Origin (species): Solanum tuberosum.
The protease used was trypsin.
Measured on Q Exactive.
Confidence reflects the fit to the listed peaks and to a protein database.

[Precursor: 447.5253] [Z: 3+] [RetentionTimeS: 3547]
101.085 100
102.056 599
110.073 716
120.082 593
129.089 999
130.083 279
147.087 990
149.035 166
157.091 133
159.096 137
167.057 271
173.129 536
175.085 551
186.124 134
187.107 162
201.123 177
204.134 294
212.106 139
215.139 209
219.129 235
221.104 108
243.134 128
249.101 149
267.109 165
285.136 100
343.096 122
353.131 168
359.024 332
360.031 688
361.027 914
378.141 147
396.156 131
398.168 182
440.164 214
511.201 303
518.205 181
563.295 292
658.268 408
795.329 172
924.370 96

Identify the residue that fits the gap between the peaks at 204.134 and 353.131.
A difference of 148.997 is observed; it matches cysteine (C) with methylthio (MMTS) blocking, residue mass 148.997.

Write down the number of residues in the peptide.
The peptide has 12 residues.

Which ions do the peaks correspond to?
ion	m/z
y2 +GK	204.134
y3 +C[Methylthio]	353.131
y4 +S	440.164
y5 +A	511.201
y6 +F	658.268
y7 +H	795.329
y7++	398.168
y8 +E	924.370
y2-H2O	186.124
y2-NH3	187.107
y9-H2O++	518.205
immonium E	102.056
immonium H	110.073
immonium F	120.082

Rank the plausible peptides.
1. SSLEEHFASC[Methylthio]GK	98%

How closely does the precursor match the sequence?
The theoretical m/z is 447.5252, which gives an error of +0.3 ppm.

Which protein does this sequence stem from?
RRM domain-containing protein (KY290_015774, A0ABQ7VVB5), residues 481 to 492; number of other genes with the same peptide: 1.

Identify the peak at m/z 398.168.
m/z 398.168 is assigned as y7++, that is, the last 7 residues (HFASCGK), charge 2+.

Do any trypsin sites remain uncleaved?
There are none.